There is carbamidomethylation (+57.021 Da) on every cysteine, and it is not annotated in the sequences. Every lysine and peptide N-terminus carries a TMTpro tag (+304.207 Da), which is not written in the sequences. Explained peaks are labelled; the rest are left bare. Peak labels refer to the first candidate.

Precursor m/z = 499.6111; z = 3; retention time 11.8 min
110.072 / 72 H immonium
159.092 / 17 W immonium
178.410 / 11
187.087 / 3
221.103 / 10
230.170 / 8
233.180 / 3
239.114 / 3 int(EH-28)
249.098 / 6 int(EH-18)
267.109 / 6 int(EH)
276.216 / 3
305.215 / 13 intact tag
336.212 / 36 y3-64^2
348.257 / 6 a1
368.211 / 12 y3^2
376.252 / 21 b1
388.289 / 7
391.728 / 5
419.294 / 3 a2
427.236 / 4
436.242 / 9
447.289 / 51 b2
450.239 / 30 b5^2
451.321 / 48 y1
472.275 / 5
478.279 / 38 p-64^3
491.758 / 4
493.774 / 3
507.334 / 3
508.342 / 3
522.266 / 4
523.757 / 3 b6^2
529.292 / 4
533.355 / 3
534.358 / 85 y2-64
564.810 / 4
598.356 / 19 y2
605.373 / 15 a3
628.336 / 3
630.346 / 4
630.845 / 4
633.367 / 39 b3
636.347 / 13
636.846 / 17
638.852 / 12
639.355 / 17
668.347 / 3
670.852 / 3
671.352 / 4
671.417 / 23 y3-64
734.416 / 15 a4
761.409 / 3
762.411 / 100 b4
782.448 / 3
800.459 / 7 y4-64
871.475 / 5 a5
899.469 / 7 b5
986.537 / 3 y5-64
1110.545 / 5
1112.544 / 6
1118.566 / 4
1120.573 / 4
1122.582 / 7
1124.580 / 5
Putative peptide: AAWEHM[Oxidation]K - 99%
PTMs: oxidation on M6
Formula: C55[13C]14H107N13[15N]4O17S
Calculated mass: 1495.8103 Da
Order not fixed by the main ion series: none

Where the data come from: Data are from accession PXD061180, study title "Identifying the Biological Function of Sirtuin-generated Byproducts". The sample material stems from Homo sapiens. Recorded for this sample: strain: HCT116; material: cell lysate; extract: soluble fraction after 48-58 °C heat gradient; multiplexed treatments: water control, O-acetyl-ADP-ribose, ADP-ribose, nicotinamide, NAD, AMP (1 mM each). Protein digestion was performed with trypsin. Recorded with HCD fragmentation (instrument: Orbitrap Fusion Lumos).